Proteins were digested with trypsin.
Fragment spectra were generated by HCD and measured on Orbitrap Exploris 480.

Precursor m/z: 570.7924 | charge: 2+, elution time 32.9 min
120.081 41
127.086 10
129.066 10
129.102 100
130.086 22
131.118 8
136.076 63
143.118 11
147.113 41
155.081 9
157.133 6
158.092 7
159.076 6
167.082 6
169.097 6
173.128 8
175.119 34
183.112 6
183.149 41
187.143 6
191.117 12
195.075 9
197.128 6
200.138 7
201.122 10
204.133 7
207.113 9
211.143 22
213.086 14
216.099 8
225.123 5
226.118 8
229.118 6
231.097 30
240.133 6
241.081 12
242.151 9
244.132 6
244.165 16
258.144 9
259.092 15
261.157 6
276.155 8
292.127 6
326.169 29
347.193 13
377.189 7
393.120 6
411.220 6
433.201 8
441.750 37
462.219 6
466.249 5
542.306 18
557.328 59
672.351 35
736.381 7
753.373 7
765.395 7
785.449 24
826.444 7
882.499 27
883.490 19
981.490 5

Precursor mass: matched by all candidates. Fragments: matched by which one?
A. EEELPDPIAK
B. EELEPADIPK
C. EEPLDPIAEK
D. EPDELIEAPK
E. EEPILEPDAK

Candidate C.

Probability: 99%
Explained peaks: 129.102 is y1-H2O+ | 557.328 is y5+ | 147.113 is y1+ | 441.750 is y8++ | 672.351 is y6+ | 231.097 is a2+ | 326.169 is int. PLD | 882.499 is y8+ | 130.086 is y1-NH3+ | 259.092 is b2+ | 347.193 is y3+ | 241.081 is b2-H2O+ | 258.144 is y2-H2O+ | 276.155 is y2+